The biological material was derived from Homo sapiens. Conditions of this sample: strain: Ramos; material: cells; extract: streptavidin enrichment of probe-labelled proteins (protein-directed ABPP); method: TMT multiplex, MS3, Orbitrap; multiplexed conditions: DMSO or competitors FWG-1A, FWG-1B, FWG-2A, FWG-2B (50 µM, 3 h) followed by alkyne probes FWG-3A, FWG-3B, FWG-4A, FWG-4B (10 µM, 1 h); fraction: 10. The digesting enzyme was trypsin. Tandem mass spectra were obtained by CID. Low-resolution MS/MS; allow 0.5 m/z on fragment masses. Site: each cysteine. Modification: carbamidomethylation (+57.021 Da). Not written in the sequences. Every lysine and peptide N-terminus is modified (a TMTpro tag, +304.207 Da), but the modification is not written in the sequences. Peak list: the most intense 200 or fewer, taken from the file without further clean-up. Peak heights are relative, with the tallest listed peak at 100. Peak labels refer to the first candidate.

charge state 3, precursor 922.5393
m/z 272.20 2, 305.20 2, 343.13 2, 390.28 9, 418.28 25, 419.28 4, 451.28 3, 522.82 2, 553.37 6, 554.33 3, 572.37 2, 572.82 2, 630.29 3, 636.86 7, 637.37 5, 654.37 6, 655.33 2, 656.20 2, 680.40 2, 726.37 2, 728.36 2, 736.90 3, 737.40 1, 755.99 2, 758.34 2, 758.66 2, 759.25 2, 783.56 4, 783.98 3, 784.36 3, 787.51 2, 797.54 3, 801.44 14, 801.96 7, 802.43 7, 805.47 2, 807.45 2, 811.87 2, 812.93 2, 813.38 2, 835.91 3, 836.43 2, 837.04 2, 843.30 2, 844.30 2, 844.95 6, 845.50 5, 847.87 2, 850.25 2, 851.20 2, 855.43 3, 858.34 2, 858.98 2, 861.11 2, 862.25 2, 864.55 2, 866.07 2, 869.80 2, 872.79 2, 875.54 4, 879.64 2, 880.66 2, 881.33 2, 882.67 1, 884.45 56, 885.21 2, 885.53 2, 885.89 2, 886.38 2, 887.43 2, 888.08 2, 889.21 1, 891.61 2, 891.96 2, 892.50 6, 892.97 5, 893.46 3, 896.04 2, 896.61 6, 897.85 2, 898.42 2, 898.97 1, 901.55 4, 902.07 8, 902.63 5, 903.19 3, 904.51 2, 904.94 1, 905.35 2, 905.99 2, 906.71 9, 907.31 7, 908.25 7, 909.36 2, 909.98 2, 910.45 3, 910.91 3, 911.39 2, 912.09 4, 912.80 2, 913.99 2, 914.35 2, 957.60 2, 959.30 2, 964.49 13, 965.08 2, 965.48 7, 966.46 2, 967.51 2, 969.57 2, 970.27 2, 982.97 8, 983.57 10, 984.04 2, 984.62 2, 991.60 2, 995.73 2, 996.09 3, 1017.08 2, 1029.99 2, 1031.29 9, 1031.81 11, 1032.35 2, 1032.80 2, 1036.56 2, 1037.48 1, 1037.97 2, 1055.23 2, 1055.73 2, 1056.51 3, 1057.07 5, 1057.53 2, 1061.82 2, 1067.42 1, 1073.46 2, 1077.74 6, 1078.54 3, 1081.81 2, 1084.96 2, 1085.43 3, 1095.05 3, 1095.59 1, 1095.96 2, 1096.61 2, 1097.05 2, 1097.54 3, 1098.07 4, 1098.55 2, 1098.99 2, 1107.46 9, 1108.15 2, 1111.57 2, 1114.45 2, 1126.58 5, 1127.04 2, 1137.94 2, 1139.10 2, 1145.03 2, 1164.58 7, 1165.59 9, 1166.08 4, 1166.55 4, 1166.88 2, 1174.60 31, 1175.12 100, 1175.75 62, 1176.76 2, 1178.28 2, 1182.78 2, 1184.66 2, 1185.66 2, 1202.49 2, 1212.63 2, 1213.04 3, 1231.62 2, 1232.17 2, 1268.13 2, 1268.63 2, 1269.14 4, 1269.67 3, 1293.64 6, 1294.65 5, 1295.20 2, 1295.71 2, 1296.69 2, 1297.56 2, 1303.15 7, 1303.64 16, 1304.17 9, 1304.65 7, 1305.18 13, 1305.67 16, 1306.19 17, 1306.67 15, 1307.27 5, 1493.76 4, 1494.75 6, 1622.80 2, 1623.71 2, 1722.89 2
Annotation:
a1	390.28
b1	418.28
b1 isotope	419.28
y5	553.37
y5 isotope	554.33
y6	654.37
y6 isotope	655.33
y7	801.44
b10²⁺	844.95
b11²⁺	901.55
y8	964.49
b12²⁺	983.57
b14²⁺	1107.46
y10	1164.58
y18-H2O²⁺	1165.59
y18²⁺	1175.12
y11	1293.64
y11 isotope	1294.65
y13	1493.76
y14	1622.80
y14 isotope	1623.71
Top hit: LPPKVESLESLYFTPIPAR
Estimated confidence: 0.99
PTMs: only the fixed ones
Calculated monoisotopic mass: 2764.6024 Da
Precursor mass error: -2.3 ppm
Explained intensity: 26%
Backbone bonds with an ion: 10 of 18
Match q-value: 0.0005